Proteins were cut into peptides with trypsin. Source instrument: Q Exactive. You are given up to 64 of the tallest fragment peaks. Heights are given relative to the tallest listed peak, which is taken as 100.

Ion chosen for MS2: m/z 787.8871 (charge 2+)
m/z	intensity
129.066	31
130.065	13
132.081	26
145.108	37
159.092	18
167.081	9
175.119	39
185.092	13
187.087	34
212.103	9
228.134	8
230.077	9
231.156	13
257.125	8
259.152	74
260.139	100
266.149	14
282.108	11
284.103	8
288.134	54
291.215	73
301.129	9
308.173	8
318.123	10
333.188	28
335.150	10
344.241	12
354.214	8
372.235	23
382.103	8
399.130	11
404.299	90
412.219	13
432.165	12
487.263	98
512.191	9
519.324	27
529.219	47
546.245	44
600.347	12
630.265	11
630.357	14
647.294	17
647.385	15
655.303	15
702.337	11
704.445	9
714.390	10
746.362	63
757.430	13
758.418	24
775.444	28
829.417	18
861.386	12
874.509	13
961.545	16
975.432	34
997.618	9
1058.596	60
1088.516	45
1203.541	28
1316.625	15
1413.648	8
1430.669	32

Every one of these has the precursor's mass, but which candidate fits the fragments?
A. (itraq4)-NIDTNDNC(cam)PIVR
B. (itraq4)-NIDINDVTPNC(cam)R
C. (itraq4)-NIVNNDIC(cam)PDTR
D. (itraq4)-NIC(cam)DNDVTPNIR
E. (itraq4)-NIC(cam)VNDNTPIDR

Candidate B.

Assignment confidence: 0.99
Fragment matches: 487.263 [b3] | 259.152 [b1] | 746.362 [y6] | 529.219 [y4-NH3] | 1088.516 [y9] | 546.245 [y4] | 175.119 [y1] | 145.108 [tag ion] | 975.432 [y8] | 1203.541 [y10] | 372.235 [b2] | 829.417 [b6] | 647.294 [y5] | 1316.625 [y11] | 231.156 [a1] | 412.219 [VTPN internal] | 861.386 [y7] | 600.347 [b4] | 344.241 [a2] | 432.165 [y3-NH3] | 630.265 [y5-NH3] | 714.390 [b5] | 318.123 [y2-NH3] | 335.150 [y2] | 230.077 [ND internal] | 212.103 [PN internal] | 228.134 [IN internal]